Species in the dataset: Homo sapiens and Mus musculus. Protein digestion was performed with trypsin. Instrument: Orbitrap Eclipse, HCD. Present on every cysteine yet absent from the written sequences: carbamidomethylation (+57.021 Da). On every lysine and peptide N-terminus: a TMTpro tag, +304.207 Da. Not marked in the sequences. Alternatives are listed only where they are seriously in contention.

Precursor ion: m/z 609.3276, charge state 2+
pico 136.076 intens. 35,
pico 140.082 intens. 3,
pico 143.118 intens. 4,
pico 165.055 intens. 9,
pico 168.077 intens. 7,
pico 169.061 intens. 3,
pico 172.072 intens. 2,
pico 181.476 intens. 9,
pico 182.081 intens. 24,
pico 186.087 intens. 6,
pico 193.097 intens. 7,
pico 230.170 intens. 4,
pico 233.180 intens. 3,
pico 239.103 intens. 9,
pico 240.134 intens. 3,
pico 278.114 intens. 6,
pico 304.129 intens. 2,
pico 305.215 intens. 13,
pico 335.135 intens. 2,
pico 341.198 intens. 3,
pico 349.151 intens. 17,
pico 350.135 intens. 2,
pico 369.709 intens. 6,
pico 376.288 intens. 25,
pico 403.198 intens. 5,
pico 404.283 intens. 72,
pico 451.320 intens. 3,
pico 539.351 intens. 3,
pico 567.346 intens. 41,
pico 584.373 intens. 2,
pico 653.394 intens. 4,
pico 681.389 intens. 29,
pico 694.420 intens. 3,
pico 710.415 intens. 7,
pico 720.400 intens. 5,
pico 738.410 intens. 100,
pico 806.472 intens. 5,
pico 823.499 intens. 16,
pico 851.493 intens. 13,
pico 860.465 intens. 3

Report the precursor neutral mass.
That works out to 1216.641 Da: (m/z − 1.00728) × 2.

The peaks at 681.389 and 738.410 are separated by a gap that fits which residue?
The gap is 57.021, which matches glycine (G), residue mass 57.021.

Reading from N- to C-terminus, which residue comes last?
Tyrosine, Y.

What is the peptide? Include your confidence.
VYNGLQGY
Posterior probability: 99%

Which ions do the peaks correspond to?
738.410 (b4+), 404.283 (b1+), 567.346 (b2+), 136.076 (immonium Y), 681.389 (b3+), 376.288 (a1+), 182.081 (y1+), 349.151 (y3-H2O+), 823.499 (a5+), 305.215 (cleaved tag), 851.493 (b5+), 239.103 (y2+), 710.415 (a4+), 186.087 (int. QG), 278.114 (int. YN), 720.400 (b4-H2O+), 653.394 (a3+), 539.351 (a2+), 350.135 (y3-NH3+), 172.072 (int. NG), 335.135 (int. YNG)

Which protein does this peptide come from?
DnaJ homolog subfamily B member 11 (DNAJB11, Q9UBS4, Homo sapiens), residues 351 to 358 (other genes whose proteins hold it: 1).